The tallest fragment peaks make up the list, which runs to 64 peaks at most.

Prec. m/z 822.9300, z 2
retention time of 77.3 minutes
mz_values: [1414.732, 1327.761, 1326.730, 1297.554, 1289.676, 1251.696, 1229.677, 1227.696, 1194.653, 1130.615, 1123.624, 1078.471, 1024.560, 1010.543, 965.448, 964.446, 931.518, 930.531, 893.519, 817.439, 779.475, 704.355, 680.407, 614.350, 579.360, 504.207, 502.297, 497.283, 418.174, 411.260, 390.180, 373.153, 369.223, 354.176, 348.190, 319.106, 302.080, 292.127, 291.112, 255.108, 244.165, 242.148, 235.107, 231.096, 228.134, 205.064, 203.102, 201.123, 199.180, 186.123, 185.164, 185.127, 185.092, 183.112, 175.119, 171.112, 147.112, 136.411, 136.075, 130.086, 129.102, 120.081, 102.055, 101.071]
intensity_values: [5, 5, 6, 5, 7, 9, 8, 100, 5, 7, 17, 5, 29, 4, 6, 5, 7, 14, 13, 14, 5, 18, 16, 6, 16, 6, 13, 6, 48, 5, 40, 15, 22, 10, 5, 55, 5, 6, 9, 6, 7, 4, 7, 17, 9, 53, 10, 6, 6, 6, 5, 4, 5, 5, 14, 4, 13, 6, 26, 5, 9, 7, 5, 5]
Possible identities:
1. TEYGAVMNVTPLPPR, probability 0.90
Formula: C73H117N19O22S | Precursor error: +6.9 ppm | Intensity explained: 30% | Bonds covered: 11 of 14 | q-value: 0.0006 | Order not fixed by the main ion series: T1-E2, P11-L12
Ions assigned: 175.12: y1, 369.22: y3, 579.36: y5, 680.41: y6, 779.48: y7, 893.52: y8, 1024.56: y9, 1123.62: y10, 1194.65: y11, 1251.70: y12, 1414.73: y13, 231.10: b2, 965.45: b9, 504.21: b5-H2O, 203.10: a2, 228.13: internal GAV, 292.13: internal YGA, 411.26: internal VTPL, 102.06: E immonium, 136.08: Y immonium

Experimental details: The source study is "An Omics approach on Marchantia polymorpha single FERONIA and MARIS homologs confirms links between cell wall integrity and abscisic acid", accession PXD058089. Organism: Marchantia polymorpha. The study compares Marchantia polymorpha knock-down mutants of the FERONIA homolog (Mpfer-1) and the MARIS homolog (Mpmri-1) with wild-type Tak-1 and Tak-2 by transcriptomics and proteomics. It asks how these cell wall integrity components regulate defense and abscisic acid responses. Sample conditions: run type: fraction series; material: thallus with rhizoids; pooled conditions: Tak-1, Tak-2, Mpfer-1, Mpmri-1; extract: strong cation exchange fractionation; fraction: SCX fraction 5. Proteins were subjected to digestion with trypsin. Instrument used: Q Exactive Plus. Fragmentation used: HCD.